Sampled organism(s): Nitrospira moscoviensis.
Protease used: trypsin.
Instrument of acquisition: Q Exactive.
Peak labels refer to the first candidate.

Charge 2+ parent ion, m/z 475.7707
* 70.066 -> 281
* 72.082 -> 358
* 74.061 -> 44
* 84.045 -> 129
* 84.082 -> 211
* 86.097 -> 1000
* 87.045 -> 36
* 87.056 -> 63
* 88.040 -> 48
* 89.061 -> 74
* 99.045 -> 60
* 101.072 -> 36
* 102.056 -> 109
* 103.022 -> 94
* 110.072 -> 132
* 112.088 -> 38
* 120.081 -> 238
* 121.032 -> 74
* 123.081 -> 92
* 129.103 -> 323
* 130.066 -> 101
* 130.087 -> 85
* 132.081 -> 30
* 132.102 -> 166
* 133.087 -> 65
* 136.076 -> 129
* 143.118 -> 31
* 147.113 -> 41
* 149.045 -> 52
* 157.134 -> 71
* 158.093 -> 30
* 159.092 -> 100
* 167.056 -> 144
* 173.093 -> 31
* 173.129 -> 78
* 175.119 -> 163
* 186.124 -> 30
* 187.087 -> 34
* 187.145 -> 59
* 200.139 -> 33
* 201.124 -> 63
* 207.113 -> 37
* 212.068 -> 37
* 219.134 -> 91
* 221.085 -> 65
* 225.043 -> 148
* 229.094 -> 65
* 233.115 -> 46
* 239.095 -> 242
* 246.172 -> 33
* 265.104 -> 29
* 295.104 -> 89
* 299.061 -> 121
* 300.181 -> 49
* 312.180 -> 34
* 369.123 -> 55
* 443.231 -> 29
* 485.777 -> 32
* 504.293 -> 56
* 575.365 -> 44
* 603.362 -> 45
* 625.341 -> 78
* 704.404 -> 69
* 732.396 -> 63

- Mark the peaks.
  {"72.082": "Imm-V", "84.045": "Imm-E-H2O", "86.097": "Imm-L/I", "102.056": "Imm-E", "112.088": "Imm-R-NH3", "120.081": "Imm-F", "132.102": "y(1)", "201.124": "y(2)-H2O", "219.134": "y(2)", "504.293": "b(4)", "575.365": "a(5)", "603.362": "b(5)"}

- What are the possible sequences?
    LRSFVESL (prob. 0.95)

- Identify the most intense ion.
  The m/z 86.097 peak is Imm-L/I, meaning the immonium ion of leucine or isoleucine.

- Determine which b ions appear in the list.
  b4 and b5.